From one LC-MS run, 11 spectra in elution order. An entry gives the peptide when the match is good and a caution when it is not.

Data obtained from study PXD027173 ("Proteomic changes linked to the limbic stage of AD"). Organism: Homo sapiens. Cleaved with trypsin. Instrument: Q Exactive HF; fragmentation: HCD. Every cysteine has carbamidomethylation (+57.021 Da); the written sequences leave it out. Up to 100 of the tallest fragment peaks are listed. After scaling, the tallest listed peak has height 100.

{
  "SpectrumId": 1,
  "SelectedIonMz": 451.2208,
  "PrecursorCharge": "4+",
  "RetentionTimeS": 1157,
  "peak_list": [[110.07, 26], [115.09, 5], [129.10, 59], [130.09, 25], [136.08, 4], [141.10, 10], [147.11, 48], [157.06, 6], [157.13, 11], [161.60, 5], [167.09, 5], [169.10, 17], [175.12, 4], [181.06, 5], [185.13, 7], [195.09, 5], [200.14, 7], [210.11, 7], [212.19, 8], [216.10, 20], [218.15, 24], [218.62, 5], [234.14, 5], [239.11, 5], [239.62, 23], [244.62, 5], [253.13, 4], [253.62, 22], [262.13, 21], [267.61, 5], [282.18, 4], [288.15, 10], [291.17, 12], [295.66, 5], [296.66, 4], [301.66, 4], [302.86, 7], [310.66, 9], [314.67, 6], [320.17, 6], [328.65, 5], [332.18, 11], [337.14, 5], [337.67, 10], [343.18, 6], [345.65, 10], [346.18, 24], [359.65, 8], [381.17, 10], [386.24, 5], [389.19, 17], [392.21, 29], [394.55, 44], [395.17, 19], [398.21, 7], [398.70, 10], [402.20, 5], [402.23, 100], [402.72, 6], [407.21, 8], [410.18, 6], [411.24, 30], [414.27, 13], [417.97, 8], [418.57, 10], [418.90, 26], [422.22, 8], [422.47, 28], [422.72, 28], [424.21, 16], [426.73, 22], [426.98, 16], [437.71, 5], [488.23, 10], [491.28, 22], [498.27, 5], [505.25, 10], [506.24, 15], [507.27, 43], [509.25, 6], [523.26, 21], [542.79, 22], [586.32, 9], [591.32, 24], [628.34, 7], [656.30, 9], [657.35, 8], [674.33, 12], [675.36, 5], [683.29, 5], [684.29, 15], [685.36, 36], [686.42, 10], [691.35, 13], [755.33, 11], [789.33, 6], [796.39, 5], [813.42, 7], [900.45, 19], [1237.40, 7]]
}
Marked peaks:
  147.11 y1
  234.14 y2
  291.17 y3
  392.21 y4
  491.28 y5
  628.34 y6
  314.67 y6(2+)
  685.36 y7
  343.18 y7(2+)
  813.42 y8
  407.21 y8(2+)
  900.45 y9
  507.27 y10(2+)
  542.79 y11(2+)
  591.32 y12(2+)
  394.55 y12(3+)
  267.61 b4(2+)
  359.65 b6(2+)
  789.33 b7
  395.17 b7(2+)
  656.30 b12(2+)
  129.10 y1-18
  130.09 y1-17
  796.39 y8-17
  398.21 y8-18(2+)
  398.70 y8-17(2+)
  498.27 y10-18(2+)
  218.62 b4-98(2+)
  523.26 b5-98
  262.13 b5-98(2+)
  310.66 b6-98(2+)
  691.35 b7-98
  346.18 b7-98(2+)
  402.72 b8-98(2+)
  426.73 parent-98(4+)
  141.10 internal PA-28
  157.13 internal AL-28
  167.09 internal GH-28
  169.10 internal PA
  185.13 internal AL
  195.09 internal GH
  216.10 internal SQ
  239.11 internal TH
  282.18 internal PAL
  410.18 internal SQGH
  110.07 H immonium
  426.98 parent-98(4+) M+1
Possible peptides: {"KTHS[Phospho]SPALSQGHVTGSK": "fair, 65%", "KT[Phospho]HSSPALSQGHVTGSK": "speculative, 20%", "KTHSS[Phospho]PALSQGHVTGSK": "speculative, 10%"}
The peaks do not settle the modification site.

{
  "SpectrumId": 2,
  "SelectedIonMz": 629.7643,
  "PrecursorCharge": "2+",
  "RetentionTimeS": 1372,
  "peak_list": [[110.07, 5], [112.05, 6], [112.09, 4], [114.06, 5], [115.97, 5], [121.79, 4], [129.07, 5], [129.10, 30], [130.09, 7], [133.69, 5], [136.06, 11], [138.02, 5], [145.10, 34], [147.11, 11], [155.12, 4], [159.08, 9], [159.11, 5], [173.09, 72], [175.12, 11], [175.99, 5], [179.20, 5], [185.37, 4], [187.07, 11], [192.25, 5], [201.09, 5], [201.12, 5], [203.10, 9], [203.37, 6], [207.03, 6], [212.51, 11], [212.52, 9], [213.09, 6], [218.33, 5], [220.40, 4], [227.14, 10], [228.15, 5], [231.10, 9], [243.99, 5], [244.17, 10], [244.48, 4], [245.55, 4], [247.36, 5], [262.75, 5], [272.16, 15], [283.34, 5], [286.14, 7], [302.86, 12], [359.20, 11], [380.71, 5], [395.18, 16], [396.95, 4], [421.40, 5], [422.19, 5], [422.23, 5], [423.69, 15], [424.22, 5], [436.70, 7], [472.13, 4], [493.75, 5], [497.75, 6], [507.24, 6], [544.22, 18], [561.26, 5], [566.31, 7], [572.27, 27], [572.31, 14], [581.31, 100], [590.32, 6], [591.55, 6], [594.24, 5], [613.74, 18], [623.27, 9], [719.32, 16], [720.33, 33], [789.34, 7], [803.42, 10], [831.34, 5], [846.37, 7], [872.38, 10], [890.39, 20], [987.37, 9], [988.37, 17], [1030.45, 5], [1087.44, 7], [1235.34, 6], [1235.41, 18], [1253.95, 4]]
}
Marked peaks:
  147.11 y1
  507.24 y5
  719.32 y7
  987.37 y9
  173.09 b2
  272.16 b3
  129.10 y1-18
  130.09 y1-17
  145.10 a2
  244.17 a3
Possible peptides: {"TAVTS[Phospho]PDGSSEK": "fair, 75%", "TAVT[Phospho]SPDGSSEK": "speculative, 15%"}
The peaks do not settle the modification site.

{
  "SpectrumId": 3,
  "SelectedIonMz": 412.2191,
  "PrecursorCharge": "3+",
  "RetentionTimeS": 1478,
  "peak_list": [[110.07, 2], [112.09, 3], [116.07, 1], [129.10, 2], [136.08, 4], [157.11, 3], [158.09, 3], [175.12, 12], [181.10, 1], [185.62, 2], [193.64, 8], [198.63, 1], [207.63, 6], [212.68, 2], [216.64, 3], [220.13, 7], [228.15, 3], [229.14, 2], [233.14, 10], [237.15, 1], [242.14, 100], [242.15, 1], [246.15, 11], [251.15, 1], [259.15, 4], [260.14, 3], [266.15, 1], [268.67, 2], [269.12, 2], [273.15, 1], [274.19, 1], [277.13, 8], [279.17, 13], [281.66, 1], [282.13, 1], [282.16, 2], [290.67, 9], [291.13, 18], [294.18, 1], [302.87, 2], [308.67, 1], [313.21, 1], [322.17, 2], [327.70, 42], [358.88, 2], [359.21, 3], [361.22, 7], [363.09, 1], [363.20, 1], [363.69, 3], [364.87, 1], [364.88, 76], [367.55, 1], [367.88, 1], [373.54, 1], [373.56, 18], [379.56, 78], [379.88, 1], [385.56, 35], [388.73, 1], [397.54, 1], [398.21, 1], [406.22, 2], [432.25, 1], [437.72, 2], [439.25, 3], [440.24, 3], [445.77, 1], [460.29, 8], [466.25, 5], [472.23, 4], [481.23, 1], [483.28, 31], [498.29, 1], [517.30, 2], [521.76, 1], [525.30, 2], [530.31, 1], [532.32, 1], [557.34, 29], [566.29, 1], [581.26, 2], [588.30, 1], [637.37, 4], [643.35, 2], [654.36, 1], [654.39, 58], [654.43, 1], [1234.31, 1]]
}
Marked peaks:
  175.12 y1
  274.19 y2
  361.22 y3
  460.29 y4
  557.34 y5
  279.17 y5(2+)
  654.39 y6
  327.70 y6(2+)
  313.21 b2
  157.11 b2(2+)
  207.63 b3(2+)
  581.26 b4
  291.13 b4(2+)
  437.72 b7(2+)
  481.23 b8(2+)
  158.09 y1-17
  637.37 y6-17
  198.63 b3-18(2+)
  483.28 b4-98
  242.14 b4-98(2+)
  282.13 b4-18(2+)
  290.67 b5-98(2+)
  388.73 b7-98(2+)
  432.25 b8-98(2+)
  472.23 b8-18(2+)
  521.76 b9-18(2+)
  379.56 parent-98(3+)
  406.22 parent-18(3+)
  294.18 internal PPV
  112.09 R-17 immonium
Possible peptides: {"RRTS[Phospho]PPVSVR": "good, 90%", "RRT[Phospho]SPPVSVR": "speculative, 10%"}
The peaks do not settle the modification site.
Formula: C48H88N19O17P
Share of listed intensity explained: 62%
Stretches of unproven order: none

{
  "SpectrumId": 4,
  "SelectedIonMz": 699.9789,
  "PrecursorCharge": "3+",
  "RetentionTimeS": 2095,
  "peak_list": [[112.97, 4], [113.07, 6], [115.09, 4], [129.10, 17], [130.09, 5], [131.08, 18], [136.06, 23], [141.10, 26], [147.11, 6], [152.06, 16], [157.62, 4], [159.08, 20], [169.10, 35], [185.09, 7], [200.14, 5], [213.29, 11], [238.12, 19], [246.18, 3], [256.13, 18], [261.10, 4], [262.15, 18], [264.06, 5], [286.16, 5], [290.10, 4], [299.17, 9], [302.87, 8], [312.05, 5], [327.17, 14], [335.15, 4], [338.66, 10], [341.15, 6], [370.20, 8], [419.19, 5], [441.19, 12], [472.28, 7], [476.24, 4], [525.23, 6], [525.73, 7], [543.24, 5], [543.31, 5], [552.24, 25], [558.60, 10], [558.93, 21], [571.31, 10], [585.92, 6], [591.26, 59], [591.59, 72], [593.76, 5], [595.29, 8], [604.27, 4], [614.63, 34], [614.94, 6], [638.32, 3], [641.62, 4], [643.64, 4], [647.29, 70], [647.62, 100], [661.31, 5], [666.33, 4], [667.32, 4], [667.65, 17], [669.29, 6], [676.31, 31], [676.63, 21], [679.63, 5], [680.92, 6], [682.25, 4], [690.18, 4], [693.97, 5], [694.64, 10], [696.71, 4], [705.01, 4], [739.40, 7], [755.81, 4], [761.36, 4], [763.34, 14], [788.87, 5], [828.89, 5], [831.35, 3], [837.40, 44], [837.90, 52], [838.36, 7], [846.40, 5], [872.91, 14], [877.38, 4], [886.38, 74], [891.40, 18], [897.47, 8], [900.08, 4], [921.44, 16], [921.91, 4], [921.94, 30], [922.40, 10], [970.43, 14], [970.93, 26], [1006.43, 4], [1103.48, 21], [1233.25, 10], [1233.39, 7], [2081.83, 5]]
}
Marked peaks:
  262.15 y2
  676.31 y6
  338.66 y6(2+)
  763.34 y7
  891.40 y8
  1006.43 y9
  1103.48 y10
  552.24 y10(2+)
  886.38 y15(2+)
  921.91 y16(2+)
  614.94 y16(3+)
  970.43 y17(2+)
  647.29 y17(3+)
  159.08 b2
  256.13 b3
  327.17 b4
  604.27 b11(2+)
  543.24 y10-18(2+)
  593.76 y11-98(2+)
  788.87 y14-98(2+)
  837.40 y15-98(2+)
  877.38 y15-18(2+)
  872.91 y16-98(2+)
  921.44 y17-98(2+)
  238.12 b3-18
  897.47 b9-98
  131.08 a2
  299.17 a4
  667.32 parent-98(3+)
  693.97 parent-18(3+)
  341.15 internal PDQ
  525.23 internal PDQSP
  669.29 internal PPRHT[Phospho]
  647.62 y17(3+) M+1
  837.90 y15-98(2+) M+1
  921.94 y17-98(2+) M+1
  970.93 y17(2+) M+1
Possible peptides: {"ASPAPPRHT[Phospho]PDQSPGMESR": "firm, 99%"}
Formula: C83H133N28O32PS
Share of listed intensity explained: 54%
Stretches of unproven order: A1-S2, P5-T9, P14-E17, S18-R19

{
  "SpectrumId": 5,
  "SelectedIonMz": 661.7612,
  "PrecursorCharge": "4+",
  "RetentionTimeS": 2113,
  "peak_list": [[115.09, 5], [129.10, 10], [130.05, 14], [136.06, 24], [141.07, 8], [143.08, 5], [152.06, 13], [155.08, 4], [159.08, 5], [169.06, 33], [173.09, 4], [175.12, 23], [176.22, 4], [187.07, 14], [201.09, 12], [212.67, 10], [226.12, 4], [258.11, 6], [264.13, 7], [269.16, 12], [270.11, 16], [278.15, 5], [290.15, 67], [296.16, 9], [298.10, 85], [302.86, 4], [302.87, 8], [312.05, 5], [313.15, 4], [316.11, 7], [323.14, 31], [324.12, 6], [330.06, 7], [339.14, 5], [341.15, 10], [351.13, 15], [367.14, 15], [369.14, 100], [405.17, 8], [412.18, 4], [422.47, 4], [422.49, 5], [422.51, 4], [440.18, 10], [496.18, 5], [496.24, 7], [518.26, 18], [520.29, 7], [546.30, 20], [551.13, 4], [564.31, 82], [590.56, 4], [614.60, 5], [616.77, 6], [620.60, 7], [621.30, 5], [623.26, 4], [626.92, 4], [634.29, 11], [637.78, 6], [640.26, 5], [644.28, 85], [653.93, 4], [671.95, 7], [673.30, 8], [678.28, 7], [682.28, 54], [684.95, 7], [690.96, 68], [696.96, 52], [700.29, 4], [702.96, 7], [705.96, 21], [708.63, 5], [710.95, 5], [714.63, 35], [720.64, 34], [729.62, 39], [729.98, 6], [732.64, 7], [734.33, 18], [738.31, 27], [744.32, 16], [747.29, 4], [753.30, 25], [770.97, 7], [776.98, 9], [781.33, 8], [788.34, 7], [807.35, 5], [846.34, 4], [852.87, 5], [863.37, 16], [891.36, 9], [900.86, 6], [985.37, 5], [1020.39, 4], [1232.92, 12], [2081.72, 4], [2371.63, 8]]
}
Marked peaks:
  175.12 y1
  290.15 y2
  405.17 y3
  518.26 y4
  734.33 y6
  863.37 y7
  496.24 y8(2+)
  846.34 y14(2+)
  729.62 y19(3+)
  753.30 y20(3+)
  776.98 y21(3+)
  187.07 b2
  316.11 b3
  747.29 b21(3+)
  169.06 b2-18
  298.10 b3-18
  369.14 b4-18
  440.18 b5-18
  159.08 a2
  258.11 internal GEA
  367.14 internal GGDH
Possible peptides: {"EGEAAGGDHETES[Phospho]TSDKETDIDDR": "tentative, 45%", "EGEAAGGDHET[Phospho]ESTSDKETDIDDR": "speculative, 25%", "EGEAAGGDHETESTS[Phospho]DKETDIDDR": "speculative, 10%", "EGEAAGGDHETEST[Phospho]SDKETDIDDR": "speculative, 10%"}
The peaks do not settle the modification site.

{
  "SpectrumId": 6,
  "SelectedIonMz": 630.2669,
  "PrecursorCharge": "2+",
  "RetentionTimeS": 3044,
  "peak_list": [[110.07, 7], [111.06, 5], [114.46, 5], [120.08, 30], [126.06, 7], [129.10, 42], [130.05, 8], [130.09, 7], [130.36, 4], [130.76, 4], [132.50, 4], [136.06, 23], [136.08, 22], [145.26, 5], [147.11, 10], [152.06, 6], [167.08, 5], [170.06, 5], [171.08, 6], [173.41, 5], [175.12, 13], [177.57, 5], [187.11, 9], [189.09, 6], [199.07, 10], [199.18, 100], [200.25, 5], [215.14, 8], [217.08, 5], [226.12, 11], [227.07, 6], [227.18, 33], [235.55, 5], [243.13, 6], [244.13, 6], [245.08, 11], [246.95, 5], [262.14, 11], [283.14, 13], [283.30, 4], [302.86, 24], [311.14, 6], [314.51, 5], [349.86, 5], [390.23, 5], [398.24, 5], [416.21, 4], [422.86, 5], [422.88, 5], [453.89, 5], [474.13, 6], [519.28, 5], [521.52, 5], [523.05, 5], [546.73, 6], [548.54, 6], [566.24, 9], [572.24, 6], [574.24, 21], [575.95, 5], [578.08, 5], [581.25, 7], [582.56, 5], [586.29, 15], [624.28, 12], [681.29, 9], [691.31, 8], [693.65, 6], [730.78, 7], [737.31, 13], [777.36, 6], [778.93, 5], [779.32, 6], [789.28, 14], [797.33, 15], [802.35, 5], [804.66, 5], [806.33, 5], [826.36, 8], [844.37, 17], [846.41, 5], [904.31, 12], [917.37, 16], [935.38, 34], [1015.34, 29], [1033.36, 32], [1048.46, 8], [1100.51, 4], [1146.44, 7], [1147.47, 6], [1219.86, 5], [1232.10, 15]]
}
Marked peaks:
  147.11 y1
  789.28 y6
  904.31 y7
  1033.36 y8
  1146.44 y9
  227.18 b2
  129.10 y1-18
  130.09 y1-17
  691.31 y6-98
  806.33 y7-98
  935.38 y8-98
  1015.34 y8-18
  1048.46 y9-98
  199.18 a2
Possible peptides: {"IIEDSDCS[Phospho]IK": "tentative, 55%", "IIEDS[Phospho]DCSIK": "tentative, 45%"}
The peaks do not settle the modification site.

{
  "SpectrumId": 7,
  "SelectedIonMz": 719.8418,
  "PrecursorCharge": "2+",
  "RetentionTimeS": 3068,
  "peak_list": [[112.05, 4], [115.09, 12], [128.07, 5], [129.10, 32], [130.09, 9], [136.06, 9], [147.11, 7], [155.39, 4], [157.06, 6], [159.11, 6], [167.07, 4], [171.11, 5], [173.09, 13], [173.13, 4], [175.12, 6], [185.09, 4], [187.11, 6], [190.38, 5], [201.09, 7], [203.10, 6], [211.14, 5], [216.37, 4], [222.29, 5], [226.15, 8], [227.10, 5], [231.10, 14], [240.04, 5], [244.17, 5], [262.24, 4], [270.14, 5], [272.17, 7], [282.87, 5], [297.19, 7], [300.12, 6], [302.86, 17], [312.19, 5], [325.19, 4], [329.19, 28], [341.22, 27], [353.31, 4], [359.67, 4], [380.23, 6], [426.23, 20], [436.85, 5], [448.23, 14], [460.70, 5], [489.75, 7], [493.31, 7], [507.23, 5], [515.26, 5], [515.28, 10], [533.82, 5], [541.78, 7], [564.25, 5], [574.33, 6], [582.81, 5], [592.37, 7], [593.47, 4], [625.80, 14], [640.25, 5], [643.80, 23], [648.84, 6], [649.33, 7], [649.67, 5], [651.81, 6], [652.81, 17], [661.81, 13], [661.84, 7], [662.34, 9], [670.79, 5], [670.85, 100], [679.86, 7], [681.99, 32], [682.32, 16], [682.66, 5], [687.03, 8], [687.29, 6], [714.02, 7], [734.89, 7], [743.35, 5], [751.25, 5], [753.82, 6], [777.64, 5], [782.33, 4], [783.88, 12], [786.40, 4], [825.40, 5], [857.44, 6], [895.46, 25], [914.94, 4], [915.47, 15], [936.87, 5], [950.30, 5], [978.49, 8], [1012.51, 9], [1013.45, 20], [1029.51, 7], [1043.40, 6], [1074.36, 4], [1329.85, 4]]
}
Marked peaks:
  175.12 y1
  329.19 y3
  1013.45 y8
  507.23 y8(2+)
  564.25 y9(2+)
  312.19 b3
  426.23 b4
  915.47 y8-98
  1029.51 y9-98
  515.26 y9-98(2+)
  1012.51 b9-98
  171.11 a2
  670.85 parent-98(2+)
  325.19 internal PLN
Possible peptides: {"TPLNPEKYS[Phospho]PGR": "good, 90%"}
Formula: C60H96N17O22P
Share of listed intensity explained: 25%
Stretches of unproven order: T1-L3, P5-S9, P10-G11

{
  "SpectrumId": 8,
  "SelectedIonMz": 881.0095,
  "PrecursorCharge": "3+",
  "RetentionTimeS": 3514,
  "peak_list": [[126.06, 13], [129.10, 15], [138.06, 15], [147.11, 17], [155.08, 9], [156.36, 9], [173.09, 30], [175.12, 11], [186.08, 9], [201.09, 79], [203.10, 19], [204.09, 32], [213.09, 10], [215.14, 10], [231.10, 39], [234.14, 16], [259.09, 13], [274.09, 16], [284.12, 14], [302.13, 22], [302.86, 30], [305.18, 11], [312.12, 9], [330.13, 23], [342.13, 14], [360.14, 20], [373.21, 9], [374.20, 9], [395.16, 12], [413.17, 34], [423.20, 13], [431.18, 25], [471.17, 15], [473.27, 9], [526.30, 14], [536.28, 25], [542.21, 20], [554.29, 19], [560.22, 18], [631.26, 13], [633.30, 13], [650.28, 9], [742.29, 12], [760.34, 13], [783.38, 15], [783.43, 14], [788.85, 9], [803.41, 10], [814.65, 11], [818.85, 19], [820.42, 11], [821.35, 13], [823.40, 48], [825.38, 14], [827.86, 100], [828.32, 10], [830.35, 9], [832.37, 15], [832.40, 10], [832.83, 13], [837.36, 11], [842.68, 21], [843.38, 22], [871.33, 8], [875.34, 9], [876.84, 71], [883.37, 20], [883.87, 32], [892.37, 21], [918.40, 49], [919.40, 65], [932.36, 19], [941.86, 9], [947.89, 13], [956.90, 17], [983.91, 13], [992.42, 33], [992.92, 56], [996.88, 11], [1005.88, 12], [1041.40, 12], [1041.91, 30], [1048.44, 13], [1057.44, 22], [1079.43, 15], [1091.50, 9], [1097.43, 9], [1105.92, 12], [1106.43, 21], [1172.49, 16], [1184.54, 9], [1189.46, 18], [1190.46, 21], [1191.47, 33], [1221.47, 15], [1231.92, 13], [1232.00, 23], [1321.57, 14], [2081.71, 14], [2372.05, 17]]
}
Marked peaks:
  147.11 y1
  234.14 y2
  305.18 y3
  830.35 y7
  828.32 y14(2+)
  876.84 y15(2+)
  1005.88 y17(2+)
  1041.40 y18(2+)
  1105.92 y19(2+)
  201.09 b2
  302.13 b3
  431.18 b4
  560.22 b5
  631.26 b6
  129.10 y1-18
  374.20 y4-98
  473.27 y5-98
  633.30 y6-98
  1079.43 y9-17
  1184.54 y11-98
  650.28 y12-98(2+)
  827.86 y15-98(2+)
  892.37 y16-98(2+)
  932.36 y16-18(2+)
  956.90 y17-98(2+)
  996.88 y17-18(2+)
  992.42 y18-98(2+)
  284.12 b3-18
  413.17 b4-18
  542.21 b5-18
  742.29 b7-18
  871.33 b8-18
  1097.43 b10-18
  173.09 a2
  875.34 parent-17(3+)
  312.12 internal EEA-18
  330.13 internal EEA
  342.13 internal ETE-18
  360.14 internal ETE
  471.17 internal PEED
  992.92 y18-98(2+) M+1
  1106.43 y19(2+) M+1
Possible peptides: {"AETEEAEEPEEDGEEHVCVS[Phospho]ASK": "firm, 99%"}
Formula: C102H158N27O51PS
Share of listed intensity explained: 46%
Stretches of unproven order: A1-E2, E10-H16, V17-S20

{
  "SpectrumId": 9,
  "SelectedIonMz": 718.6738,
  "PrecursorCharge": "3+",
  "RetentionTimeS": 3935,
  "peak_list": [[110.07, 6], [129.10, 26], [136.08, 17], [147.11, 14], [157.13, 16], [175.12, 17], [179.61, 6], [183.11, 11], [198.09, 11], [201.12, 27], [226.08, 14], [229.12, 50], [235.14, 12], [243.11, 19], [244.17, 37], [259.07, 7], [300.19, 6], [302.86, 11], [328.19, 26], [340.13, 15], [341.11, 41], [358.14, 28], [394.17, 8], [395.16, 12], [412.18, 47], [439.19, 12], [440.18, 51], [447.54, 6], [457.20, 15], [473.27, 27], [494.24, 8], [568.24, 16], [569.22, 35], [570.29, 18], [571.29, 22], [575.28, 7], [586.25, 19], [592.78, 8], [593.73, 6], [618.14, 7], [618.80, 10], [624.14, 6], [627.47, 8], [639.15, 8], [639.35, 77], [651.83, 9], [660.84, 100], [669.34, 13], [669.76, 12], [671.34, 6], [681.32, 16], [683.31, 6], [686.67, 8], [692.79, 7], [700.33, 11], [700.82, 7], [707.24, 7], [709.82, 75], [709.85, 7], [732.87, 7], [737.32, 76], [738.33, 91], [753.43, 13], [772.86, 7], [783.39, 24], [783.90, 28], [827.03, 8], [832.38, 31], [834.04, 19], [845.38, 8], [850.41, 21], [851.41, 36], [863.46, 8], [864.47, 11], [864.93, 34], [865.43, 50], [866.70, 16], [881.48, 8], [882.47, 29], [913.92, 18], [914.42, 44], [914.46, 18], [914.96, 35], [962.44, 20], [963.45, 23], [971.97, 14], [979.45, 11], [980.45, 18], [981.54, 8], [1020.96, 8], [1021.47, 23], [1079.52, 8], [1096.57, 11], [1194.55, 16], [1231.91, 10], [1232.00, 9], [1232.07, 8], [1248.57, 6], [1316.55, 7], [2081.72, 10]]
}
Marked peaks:
  147.11 y1
  244.17 y2
  1248.57 y10
  832.38 y13(2+)
  913.92 y14(2+)
  963.45 y15(2+)
  1020.96 y16(2+)
  229.12 b2
  328.19 b3
  129.10 y1-18
  732.87 y12-98(2+)
  772.86 y12-18(2+)
  783.39 y13-98(2+)
  864.93 y14-98(2+)
  914.46 y15-98(2+)
  971.97 y16-98(2+)
  201.12 a2
  300.19 a3
  110.07 H immonium
  136.08 Y immonium
  783.90 y13-98(2+) M+1
  865.43 y14-98(2+) M+1
  914.96 y15-98(2+) M+1
Possible peptides: {"LDVYTQWHQQSQS[Phospho]TKPK": "tentative, 40%", "LDVYTQWHQQS[Phospho]QSTKPK": "speculative, 35%", "LDVYTQWHQQSQST[Phospho]KPK": "speculative, 25%"}
The peaks do not settle the modification site.

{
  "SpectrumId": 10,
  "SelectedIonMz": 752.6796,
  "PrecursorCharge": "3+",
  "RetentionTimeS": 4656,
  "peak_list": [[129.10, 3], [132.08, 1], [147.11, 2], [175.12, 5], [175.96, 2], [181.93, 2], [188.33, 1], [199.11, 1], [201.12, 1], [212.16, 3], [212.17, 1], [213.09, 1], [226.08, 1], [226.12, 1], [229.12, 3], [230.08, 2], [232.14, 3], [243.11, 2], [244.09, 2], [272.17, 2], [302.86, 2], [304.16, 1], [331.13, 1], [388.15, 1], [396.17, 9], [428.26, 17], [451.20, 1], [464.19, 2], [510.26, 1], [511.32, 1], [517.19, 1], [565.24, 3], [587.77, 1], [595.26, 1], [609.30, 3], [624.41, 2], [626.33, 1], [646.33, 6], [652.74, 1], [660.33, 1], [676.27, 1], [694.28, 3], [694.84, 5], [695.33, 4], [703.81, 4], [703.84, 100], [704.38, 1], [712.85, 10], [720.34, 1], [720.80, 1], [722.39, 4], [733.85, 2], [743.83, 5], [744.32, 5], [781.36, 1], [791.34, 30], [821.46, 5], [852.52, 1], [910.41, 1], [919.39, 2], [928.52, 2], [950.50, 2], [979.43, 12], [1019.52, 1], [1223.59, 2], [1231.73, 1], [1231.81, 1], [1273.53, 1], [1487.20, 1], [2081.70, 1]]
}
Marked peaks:
  175.12 y1
  304.16 y2
  464.19 y3
  565.24 y4
  694.28 y5
  791.34 y6
  396.17 y6(2+)
  919.39 y7
  609.30 b5
  722.39 b6
  821.46 b7
  950.50 b8
  1223.59 b11
  676.27 y5-18
  451.20 y7-18(2+)
  511.32 b5-98
  624.41 b6-98
  852.52 b8-98
  1019.52 b9-18
  510.26 b9-18(2+)
  388.15 internal SADN
Possible peptides: {"KTS[Phospho]LVIVESADNQPETCER": "tentative, 60%", "KT[Phospho]SLVIVESADNQPETCER": "speculative, 35%"}
The peaks do not settle the modification site.

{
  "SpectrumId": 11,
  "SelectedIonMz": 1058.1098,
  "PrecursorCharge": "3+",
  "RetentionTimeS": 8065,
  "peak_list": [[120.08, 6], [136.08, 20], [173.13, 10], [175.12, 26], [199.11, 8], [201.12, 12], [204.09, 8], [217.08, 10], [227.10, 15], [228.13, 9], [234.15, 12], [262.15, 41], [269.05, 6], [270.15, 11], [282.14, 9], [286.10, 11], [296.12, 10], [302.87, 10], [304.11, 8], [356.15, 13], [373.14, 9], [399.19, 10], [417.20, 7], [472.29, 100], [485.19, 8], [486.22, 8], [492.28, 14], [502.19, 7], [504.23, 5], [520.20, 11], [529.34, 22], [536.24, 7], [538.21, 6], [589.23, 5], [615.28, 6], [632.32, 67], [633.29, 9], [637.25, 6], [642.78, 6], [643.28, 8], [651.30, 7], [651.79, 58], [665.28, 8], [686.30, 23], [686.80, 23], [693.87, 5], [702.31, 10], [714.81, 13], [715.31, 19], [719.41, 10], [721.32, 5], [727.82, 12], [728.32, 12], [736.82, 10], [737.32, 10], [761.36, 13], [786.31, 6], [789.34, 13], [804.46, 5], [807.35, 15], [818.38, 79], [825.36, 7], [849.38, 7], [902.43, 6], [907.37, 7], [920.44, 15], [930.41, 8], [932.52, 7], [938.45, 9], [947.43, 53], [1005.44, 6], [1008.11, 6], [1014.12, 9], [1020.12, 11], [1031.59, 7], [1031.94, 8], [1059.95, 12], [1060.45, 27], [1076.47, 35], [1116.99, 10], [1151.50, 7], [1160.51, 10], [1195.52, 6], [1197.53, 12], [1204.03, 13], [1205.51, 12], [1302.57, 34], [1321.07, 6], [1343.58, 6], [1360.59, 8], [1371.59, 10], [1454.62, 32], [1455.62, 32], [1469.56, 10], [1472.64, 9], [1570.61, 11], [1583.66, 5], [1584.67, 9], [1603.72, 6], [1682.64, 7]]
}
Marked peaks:
  175.12 y1
  262.15 y2
  472.29 y4
  632.32 y5
  761.36 y6
  818.38 y7
  947.43 y8
  1076.47 y9
  1205.51 y10
  1302.57 y11
  651.79 y11(2+)
  1469.56 y12
  1570.61 y13
  201.12 b2
  417.20 b4
  504.23 b5
  651.30 b6
  825.36 b8
  938.45 b9
  1197.53 b12
  1360.59 b13
  228.13 y4-17(2+)
  642.78 y11-18(2+)
  1371.59 y12-98
  686.30 y12-98(2+)
  1472.64 y13-98
  736.82 y13-98(2+)
  1682.64 y14-17
  270.15 b3-18
  399.19 b4-18
  486.22 b5-18
  633.29 b6-18
  807.35 b8-18
  920.44 b9-18
  173.13 a2
  199.11 internal PE-28
  217.08 internal SE
  227.10 internal PE
  269.05 internal TS[Phospho]
  286.10 internal SSE-18
  304.11 internal SSE
  356.15 internal PEE
  485.19 internal PEEE
  120.08 F immonium
  136.08 Y immonium
  643.28 y11-18(2+) M+1
  686.80 y12-98(2+) M+1
  737.32 y13-98(2+) M+1
Possible peptides: {"ISSESFSSLGSDYLETS[Phospho]PEEEGECPLSR": "firm, 99%"}
Formula: C129H199N32O57PS
Share of listed intensity explained: 63%
Stretches of unproven order: I1-S2, S3-E4, G10-D12, L14-E15, P25-L26